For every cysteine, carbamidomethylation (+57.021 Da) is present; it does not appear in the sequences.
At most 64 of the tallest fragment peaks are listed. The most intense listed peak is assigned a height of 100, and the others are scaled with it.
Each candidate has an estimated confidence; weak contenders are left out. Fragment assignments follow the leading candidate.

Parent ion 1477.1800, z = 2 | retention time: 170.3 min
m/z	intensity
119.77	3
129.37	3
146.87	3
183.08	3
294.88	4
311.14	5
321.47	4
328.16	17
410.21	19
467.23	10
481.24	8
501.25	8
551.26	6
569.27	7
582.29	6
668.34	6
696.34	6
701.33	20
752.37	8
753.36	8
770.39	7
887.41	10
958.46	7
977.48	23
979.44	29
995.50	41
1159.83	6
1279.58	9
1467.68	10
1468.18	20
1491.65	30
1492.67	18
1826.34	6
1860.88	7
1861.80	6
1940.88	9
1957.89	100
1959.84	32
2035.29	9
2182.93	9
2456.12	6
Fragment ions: 501.25 -> y3 +YYR; 701.33 -> y5 +AE; 887.41 -> y6 +W; 958.46 -> y7 +A; 1279.58 -> y10 +YSA; 1491.65 -> y12 +PD; 1957.89 -> y17; 979.44 -> y17^2+; 328.16 -> b3 +QAQ; 770.39 -> b9; 995.50 -> b12 +PGA; 1940.88 -> y17-NH3; 183.08 -> b2-NH3; 311.14 -> b3-NH3; 410.21 -> b4-NH3; 481.24 -> b5-NH3; 582.29 -> b6-NH3; 696.34 -> b8-NH3; 752.37 -> b9-H2O; 753.36 -> b9-NH3; 977.48 -> b12-H2O; 1467.68 -> p-H2O^2+; 1468.18 -> p-NH3^2+; 467.23 -> PPGSQ internal
Best match: QAQVATGGGPGAPPGSQPDYSAAWAEYYR as its M+1 isotope
Estimated confidence: strong
Monoisotopic mass: 2951.3474 Da; Organism: Homo sapiens; Neutral mass: 2952.345 Da (M+1 peak)

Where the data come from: Biological source: Homo sapiens. The sample: strain: HEK293T; material: cells; method: Q Exactive, data-dependent MS/MS. Digest: trypsin. How were the ions fragmented? By HCD.